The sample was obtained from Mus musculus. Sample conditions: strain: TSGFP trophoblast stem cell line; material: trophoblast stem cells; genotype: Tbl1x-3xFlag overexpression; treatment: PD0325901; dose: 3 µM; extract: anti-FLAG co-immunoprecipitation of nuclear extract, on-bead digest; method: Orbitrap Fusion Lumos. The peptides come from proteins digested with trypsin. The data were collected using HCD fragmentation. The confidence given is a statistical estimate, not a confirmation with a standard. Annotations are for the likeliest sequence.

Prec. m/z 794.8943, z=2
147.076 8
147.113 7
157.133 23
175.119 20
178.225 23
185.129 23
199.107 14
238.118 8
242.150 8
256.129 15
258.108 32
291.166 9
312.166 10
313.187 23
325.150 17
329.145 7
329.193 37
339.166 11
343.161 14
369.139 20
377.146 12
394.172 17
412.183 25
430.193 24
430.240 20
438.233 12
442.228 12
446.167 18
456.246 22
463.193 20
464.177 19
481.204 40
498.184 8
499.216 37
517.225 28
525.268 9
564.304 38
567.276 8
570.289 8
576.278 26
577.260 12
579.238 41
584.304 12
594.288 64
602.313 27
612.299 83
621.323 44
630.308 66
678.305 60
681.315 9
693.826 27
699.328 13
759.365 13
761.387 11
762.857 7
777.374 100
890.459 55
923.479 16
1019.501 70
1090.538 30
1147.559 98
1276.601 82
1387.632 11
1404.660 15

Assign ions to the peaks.
175.119 y1 +R
329.193 y3 +PG
430.240 y4 +T
579.238 y5 +C(+45.99)
678.305 y6 +V
777.374 y7 +V
890.459 y8 +I
1019.501 y9 +E
1090.538 y10 +A
1147.559 y11 +G
1276.601 y12 +E
1404.660 y13 +Q
185.129 b2 +AL
313.187 b3 +Q
442.228 b4 +E
570.289 b6 +GA
699.328 b7 +E
312.166 y3-NH3
1387.632 y13-NH3
693.826 y13-H2O^2+
681.315 b7-H2O
157.133 a2
199.107 int TP
238.118 int TPG-H2O
242.150 int LQ
256.129 int TPG
258.108 int QE

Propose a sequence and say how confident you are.
ALQEGAEIVVC(+45.99)TPGR
Estimated confidence: 0.99

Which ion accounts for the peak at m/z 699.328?
Ion: b7. m/z: 699.328. Corresponds to the first 7 residues (ALQEGAE), charge 1+.

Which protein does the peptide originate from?
ATP-dependent RNA helicase DDX42 (Ddx42, Q810A7), residues 372 to 386.